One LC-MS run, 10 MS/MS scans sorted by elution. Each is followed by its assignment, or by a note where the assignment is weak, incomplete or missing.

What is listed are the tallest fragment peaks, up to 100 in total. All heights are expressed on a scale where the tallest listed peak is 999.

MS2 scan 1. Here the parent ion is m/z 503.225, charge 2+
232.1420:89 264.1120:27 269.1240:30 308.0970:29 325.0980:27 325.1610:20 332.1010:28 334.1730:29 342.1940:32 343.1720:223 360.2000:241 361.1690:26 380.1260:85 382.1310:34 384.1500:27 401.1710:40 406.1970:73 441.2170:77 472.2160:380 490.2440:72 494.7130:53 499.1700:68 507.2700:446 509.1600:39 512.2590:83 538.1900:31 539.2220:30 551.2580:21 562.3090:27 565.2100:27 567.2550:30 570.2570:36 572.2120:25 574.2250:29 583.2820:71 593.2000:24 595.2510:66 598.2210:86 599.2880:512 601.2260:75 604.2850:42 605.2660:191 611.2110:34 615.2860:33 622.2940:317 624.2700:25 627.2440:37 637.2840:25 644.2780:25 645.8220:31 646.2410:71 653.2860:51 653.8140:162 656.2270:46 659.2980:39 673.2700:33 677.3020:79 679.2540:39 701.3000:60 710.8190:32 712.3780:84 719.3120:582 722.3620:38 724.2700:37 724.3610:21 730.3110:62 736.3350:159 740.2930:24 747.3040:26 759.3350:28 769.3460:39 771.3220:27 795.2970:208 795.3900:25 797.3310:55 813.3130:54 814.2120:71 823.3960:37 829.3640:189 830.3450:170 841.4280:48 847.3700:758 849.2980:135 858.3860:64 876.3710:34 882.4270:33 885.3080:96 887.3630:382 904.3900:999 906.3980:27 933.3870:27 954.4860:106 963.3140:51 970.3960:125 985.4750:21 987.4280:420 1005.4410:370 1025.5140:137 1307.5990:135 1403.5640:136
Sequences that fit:
1. TGQN[Ammonia-loss]DFQGR [fair]
Observed mass: 1004.435 Da
Marked peaks: 904.3900 is y8 | 847.3700 is y7 | 719.3120 is y6 | 507.2700 is y4 | 887.3630 is y8-NH3 | 1005.4410 is p | 622.2940 is y5 | 360.2000 is y3 | 343.1720 is y3-NH3 | 605.2660 is y5-NH3 | 829.3640 is y7-H2O | 830.3450 is y7-NH3 | 232.1420 is y2 | 490.2440 is y4-NH3 | 646.2410 is b6 | 499.1700 is b5 | 701.3000 is y6-H2O | 813.3130 is b8-H2O | 494.7130 is p-NH3++ | 604.2850 is y5-H2O | 269.1240 is b3-H2O | 384.1500 is b4

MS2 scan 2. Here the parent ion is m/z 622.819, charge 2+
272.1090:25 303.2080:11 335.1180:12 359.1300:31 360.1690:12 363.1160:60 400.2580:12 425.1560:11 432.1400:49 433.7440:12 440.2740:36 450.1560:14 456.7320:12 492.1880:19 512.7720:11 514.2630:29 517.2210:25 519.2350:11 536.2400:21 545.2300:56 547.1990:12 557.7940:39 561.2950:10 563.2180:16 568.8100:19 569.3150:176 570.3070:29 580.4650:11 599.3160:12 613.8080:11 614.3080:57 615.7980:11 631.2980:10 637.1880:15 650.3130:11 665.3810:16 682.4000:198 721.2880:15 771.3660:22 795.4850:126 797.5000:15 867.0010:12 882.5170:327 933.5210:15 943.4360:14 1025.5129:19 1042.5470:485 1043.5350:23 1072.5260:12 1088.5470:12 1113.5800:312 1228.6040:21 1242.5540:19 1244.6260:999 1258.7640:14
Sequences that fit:
1. MAC[Carbamidomethyl]SLIEHKR [firm]
Mods: carbamidomethylation on C3
Elemental formula: C51H89N17O15S2
Bond coverage: 7 of 9
Observed mass: 1243.623 Da
Marked peaks: 1244.6260 is p | 1042.5470 is y8 | 882.5170 is y7 | 1113.5800 is y9 | 682.4000 is y5 | 569.3150 is y4 | 795.4850 is y6 | 363.1160 is b3 | 614.3080 is p-NH3++ | 432.1400 is b4-H2O | 440.2740 is y3 | 1025.5129 is y8-NH3 | 335.1180 is a3 | 512.7720 is y8-H2O++ | 613.8080 is p-H2O++

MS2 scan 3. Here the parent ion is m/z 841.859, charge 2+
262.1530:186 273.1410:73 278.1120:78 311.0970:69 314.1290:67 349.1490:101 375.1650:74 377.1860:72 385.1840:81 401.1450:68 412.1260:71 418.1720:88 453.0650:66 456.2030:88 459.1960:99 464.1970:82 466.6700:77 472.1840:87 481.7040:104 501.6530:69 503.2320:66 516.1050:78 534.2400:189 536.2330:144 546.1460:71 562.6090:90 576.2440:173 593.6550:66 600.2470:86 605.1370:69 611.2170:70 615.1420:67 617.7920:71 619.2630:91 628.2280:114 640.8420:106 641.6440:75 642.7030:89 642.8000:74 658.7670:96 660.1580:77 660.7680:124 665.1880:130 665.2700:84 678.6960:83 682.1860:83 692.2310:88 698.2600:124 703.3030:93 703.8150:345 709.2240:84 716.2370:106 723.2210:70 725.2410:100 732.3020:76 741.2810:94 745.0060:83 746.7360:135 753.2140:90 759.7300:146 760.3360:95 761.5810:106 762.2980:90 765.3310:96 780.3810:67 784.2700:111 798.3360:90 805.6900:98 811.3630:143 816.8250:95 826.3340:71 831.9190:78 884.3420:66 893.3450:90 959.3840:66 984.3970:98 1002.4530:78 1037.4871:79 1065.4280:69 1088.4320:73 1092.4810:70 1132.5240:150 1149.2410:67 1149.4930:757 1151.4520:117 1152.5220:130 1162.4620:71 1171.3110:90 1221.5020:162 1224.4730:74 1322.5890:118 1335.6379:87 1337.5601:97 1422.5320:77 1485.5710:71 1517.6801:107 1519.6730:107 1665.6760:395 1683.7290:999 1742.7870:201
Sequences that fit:
1. YNANAGANGTFGGQ[Ammonia-loss]DSR [speculative]
2. YNANAGAN[Ammonia-loss]GTFGGQDSR [speculative]
Too few site-determining ions to place the modification firmly.
Observed mass: 1681.703 Da
Marked peaks for the leading candidate: 1149.4930 is y12 | 534.2400 is b5 | 262.1530 is y2 | 1519.6730 is y16 | 349.1490 is b3 | 760.3360 is y16++ | 703.3030 is y15++ | 278.1120 is b2 | 732.3020 is y7-NH3 | 377.1860 is y3 | 1092.4810 is y11

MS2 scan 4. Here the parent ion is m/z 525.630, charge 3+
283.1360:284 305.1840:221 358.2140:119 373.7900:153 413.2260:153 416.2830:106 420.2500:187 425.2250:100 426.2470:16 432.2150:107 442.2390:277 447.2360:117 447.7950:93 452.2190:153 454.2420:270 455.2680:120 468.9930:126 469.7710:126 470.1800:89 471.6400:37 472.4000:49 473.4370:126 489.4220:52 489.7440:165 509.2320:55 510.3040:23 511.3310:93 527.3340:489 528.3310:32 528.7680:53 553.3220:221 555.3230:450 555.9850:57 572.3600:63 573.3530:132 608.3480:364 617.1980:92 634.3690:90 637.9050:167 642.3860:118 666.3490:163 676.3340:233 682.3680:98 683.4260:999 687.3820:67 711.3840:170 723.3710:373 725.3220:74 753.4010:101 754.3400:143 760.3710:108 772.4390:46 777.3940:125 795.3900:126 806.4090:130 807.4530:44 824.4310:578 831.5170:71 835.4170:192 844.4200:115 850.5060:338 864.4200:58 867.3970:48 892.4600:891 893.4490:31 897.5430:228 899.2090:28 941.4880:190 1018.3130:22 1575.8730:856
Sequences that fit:
1. RGEVLKPETINYR [firm]
Mods: none
Elemental formula: C69H115N21O21
Bond coverage: 6 of 12
Observed mass: 1573.868 Da
Marked peaks: 683.4260 is b6 | 892.4600 is y7 | 555.3230 is b5 | 608.3480 is y10-NH3++ | 442.2390 is b4 | 553.3220 is b10-H2O++ | 666.3490 is y5 | 452.2190 is y3 | 795.3900 is y6 | 777.3940 is y6-H2O | 455.2680 is b8++

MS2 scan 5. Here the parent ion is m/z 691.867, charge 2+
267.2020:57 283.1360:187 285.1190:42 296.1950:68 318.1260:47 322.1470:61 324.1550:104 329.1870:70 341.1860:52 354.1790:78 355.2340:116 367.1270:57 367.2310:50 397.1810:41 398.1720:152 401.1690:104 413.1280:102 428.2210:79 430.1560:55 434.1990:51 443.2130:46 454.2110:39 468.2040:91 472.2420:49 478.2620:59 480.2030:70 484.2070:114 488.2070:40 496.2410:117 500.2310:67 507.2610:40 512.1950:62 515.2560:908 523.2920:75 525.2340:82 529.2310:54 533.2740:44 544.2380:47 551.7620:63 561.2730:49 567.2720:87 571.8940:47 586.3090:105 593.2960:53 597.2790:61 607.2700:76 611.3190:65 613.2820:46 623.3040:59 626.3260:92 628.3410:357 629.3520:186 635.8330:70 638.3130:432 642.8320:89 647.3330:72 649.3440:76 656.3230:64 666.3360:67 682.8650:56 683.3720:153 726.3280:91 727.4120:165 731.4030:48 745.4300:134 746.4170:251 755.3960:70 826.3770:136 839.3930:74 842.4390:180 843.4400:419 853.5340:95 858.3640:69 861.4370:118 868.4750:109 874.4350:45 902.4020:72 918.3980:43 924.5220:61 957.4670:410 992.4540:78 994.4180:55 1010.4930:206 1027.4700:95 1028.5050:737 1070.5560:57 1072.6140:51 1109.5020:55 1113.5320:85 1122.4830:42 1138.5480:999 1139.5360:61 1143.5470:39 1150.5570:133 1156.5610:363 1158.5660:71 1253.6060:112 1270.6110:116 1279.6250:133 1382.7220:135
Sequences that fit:
1. LLQADDVIT[Dehydrated]NNGK [tentative]
Observed mass: 1381.719 Da
Marked peaks: 1138.5480 is y11-H2O | 515.2560 is y5 | 1028.5050 is y10 | 638.3130 is b6-H2O | 957.4670 is y9 | 1156.5610 is y11 | 628.3410 is y6 | 1010.4930 is y10-H2O | 842.4390 is y8 | 727.4120 is y7 | 1382.7220 is p | 355.2340 is b3 | 868.4750 is b8 | 401.1690 is int ADDV | 626.3260 is y12-H2O++ | 523.2920 is b5-H2O | 755.3960 is b7 | 296.1950 is int VIT[Dehydrated] | 611.3190 is y6-NH3 | 656.3230 is b6 | 1139.5360 is y11-NH3 | 682.8650 is p-H2O++ | 430.1560 is int QADD | 443.2130 is int DDVI

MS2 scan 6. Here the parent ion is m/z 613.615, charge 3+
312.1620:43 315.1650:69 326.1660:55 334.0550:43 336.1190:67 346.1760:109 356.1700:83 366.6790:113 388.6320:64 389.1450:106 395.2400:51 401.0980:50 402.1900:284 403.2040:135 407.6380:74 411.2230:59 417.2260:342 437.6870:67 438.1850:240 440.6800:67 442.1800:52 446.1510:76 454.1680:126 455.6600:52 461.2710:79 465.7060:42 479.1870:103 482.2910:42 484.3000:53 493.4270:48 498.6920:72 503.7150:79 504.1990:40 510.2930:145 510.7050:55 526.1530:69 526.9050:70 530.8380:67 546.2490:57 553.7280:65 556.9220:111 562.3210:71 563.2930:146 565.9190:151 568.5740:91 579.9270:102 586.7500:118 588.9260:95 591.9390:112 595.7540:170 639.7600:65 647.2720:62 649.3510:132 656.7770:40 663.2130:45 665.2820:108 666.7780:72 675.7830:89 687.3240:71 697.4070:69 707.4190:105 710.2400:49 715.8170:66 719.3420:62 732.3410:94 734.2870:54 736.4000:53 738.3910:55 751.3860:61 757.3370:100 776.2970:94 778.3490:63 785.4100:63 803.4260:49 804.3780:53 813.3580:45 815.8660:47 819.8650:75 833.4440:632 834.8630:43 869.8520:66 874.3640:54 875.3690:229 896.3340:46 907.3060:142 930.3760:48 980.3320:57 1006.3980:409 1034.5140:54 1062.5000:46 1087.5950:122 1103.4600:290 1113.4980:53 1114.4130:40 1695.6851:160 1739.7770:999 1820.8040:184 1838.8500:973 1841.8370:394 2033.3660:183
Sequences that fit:
1. VPEALPVDM[Oxidation]PSSTVQSK plus a calcium ion in place of two protons (+37.947 Da), site not determined [fair]
2. VPEALP[Oxidation]VDMPSSTVQSK, carrying a calcium ion in place of two protons (+37.947 Da) at an undetermined site [speculative]
Too few site-determining ions to place the modification firmly.
Observed mass: 1837.823 Da
Marked peaks for the leading candidate: 1739.7770 is y16 | 1838.8500 is p | 833.4440 is y8 | 417.2260 is y8++ | 1103.4600 is b10 | 510.2930 is b5 | 649.3510 is y6 | 665.2820 is y12++ | 757.3370 is y14++ | 461.2710 is y4 | 562.3210 is y5 | 315.1650 is int VQS | 411.2230 is int PEAL | 326.1660 is b3 | 813.3580 is y15-NH3++ | 656.7770 is y12-NH3++

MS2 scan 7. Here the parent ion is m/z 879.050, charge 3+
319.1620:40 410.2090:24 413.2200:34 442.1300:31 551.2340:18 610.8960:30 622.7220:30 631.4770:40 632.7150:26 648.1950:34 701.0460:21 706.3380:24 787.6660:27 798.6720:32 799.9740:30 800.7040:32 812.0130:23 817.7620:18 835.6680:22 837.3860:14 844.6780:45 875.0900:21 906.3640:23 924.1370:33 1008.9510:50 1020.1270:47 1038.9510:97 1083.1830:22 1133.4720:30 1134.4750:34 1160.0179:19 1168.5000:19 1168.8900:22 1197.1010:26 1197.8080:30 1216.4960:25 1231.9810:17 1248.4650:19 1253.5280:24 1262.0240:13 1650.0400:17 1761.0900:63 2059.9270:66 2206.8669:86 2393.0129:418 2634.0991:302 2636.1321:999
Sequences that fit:
1. IEGAGMAFESETIDYGTIAHNADGK + a calcium ion in place of two protons (+37.947 Da) (site open) [tentative]
Observed mass: 2634.128 Da
Marked peaks: 2393.0129 is y23 | 1038.9510 is y19++ | 319.1620 is y3 | 413.2200 is y8++ | 1216.4960 is b23++ | 410.2090 is b5-H2O | 1168.5000 is y22++ | 837.3860 is y16-H2O++

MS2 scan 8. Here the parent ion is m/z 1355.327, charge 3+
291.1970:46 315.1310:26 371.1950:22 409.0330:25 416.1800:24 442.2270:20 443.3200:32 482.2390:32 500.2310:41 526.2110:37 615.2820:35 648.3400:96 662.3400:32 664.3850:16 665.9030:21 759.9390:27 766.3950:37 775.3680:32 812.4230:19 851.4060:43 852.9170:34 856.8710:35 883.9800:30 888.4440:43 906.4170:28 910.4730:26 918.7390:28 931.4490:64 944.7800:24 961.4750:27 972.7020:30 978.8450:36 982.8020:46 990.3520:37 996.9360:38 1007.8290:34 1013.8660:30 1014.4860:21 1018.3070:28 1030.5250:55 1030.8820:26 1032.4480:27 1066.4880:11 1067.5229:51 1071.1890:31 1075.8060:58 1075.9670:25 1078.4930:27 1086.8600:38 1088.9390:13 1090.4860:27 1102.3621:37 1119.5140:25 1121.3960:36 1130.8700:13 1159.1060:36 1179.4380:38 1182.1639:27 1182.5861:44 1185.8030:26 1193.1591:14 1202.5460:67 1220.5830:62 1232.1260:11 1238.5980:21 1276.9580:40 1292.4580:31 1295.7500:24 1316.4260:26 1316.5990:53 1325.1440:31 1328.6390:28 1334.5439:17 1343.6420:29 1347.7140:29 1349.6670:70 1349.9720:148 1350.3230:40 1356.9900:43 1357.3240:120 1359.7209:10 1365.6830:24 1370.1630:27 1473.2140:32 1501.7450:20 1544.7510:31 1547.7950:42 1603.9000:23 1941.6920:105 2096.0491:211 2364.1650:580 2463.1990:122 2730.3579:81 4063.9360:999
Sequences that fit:
1. AQAAASDPNFNIQSWVPTAGYVAN[Deamidated]GVVNTGTAQNPNYVR [tentative]
2. AQAAASDPNFNIQSWVPTAGYVANGVVN[Deamidated]TGTAQNPNYVR [speculative]
Too few site-determining ions to place the modification firmly.
Observed mass: 4062.959 Da
Marked peaks for the leading candidate: 2364.1650 is y23 | 2463.1990 is y24 | 648.3400 is y5 | 2730.3579 is b27 | 1349.6670 is p-NH3+++ | 1220.5830 is y11 | 1182.5861 is y23++ | 888.4440 is y17++ | 615.2820 is b7 | 852.9170 is y16++ | 482.2390 is b6-H2O | 1325.1440 is y25++ | 1328.6390 is b13 | 961.4750 is y8 | 371.1950 is int N[Deamidated]GVV | 1232.1260 is y24++

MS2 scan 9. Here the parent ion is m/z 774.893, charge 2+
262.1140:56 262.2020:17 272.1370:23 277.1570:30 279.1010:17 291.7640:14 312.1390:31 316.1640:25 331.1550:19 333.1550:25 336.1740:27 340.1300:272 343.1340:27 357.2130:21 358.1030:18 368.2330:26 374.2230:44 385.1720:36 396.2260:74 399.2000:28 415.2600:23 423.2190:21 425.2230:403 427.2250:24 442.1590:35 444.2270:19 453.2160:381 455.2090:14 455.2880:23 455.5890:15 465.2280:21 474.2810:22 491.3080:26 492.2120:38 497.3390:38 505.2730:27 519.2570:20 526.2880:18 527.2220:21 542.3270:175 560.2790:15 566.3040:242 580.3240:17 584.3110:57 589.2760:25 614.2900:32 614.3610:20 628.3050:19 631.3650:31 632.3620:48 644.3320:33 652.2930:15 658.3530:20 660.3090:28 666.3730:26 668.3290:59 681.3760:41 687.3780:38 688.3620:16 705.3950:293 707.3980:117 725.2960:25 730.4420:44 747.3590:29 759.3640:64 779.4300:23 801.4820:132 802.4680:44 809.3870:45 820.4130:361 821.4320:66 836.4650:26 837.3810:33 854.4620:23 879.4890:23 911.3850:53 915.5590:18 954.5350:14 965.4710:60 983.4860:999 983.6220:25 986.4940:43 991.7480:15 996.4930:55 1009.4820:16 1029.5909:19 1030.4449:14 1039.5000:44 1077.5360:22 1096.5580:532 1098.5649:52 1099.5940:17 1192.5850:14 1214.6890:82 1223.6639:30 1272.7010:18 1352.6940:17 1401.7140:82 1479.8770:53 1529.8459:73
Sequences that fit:
1. C[Pyro-carbamidomethyl]PVILYDYPANIK [fair]
Observed mass: 1547.771 Da
Marked peaks: 983.4860 is y8 | 1096.5580 is y9 | 425.2230 is a4 | 453.2160 is b4 | 820.4130 is y7 | 705.3950 is y6 | 340.1300 is b3 | 566.3040 is b5 | 542.3270 is y5 | 396.2260 is int PANI | 965.4710 is y8-H2O | 442.1590 is int YDY | 312.1390 is a3 | 357.2130 is y3-NH3 | 688.3620 is y6-NH3

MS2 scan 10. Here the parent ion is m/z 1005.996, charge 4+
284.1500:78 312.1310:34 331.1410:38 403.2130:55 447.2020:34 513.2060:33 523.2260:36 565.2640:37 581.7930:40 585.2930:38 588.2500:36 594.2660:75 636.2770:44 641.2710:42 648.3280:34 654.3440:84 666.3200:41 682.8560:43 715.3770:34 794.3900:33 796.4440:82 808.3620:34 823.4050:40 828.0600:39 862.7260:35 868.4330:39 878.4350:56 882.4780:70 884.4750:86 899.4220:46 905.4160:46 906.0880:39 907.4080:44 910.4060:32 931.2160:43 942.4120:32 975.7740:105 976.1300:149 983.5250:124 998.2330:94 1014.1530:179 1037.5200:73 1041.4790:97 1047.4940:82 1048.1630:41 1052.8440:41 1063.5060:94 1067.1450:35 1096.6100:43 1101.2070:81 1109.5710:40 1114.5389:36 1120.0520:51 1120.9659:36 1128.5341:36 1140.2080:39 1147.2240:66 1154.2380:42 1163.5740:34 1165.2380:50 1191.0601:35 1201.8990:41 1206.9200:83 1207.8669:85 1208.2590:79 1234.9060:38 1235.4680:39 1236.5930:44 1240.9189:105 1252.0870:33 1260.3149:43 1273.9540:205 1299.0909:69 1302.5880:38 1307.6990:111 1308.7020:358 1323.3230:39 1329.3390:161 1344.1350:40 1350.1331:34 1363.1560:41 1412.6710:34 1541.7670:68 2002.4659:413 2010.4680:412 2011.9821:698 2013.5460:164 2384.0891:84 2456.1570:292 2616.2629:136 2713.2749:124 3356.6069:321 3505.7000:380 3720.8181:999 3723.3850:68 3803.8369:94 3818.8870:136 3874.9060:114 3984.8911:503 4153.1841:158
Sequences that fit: unknown
Observed mass: 4019.955 Da

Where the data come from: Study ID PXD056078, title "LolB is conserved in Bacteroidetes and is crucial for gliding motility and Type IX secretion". In terms of species, the sample is from Flavobacterium johnsoniae. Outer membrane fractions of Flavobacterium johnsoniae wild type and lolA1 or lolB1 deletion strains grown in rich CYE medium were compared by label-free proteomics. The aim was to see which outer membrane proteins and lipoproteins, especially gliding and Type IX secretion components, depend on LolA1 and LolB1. Peptides were generated by digestion with trypsin. The experiment used timsTOF Pro as its mass spectrometer.